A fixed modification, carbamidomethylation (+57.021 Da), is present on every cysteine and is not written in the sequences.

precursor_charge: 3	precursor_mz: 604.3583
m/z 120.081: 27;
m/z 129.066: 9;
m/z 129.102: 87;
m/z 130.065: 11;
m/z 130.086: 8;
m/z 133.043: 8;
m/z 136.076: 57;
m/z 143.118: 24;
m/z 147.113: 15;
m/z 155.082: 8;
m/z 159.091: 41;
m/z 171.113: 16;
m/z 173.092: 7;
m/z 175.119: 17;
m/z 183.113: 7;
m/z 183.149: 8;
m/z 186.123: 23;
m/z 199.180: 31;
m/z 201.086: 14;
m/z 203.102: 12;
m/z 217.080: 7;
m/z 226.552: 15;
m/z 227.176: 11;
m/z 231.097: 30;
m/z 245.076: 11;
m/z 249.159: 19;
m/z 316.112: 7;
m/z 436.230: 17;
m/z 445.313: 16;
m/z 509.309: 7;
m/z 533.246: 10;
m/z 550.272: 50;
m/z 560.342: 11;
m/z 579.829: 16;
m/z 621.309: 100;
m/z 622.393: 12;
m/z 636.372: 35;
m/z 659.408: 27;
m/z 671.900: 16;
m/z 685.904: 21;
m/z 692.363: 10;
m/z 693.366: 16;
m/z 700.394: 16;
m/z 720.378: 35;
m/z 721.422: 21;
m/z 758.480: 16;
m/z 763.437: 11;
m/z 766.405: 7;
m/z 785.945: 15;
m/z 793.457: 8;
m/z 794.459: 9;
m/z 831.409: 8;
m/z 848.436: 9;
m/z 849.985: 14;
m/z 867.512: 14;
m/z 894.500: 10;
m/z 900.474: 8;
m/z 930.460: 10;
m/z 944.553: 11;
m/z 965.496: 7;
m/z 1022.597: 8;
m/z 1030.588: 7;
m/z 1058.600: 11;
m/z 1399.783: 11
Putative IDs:
* ILGKPMINWVVDLGKK (prob. 0.99)
Formula: C85H143N21O20S; Precursor error: -0.5 ppm; Bonds covered: 9 of 15; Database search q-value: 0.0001; Protein's organism: Fervidobacterium pennivorans; Order not fixed by the main ion series: G3-K4, P5-I7, L13-K15
Ion assignments: 129.102 -> y1-H2O+; 130.086 -> y1-NH3+; 147.113 -> y1+; 159.091 -> immonium W; 199.180 -> a2+; 227.176 -> b2+; 445.313 -> y4+; 560.342 -> y5+; 659.408 -> y6+; 700.394 -> y12++; 758.480 -> y7+; 867.512 -> b8+; 944.553 -> y8+; 1058.600 -> y9+; 1399.783 -> y12+

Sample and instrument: Sampled organism(s): Fervidobacterium pennivorans DSM 9078. Sample details: strain: DSM 9078; genome: CP003260. For digestion, trypsin was used. The mass spectrometer was Orbitrap Exploris 480.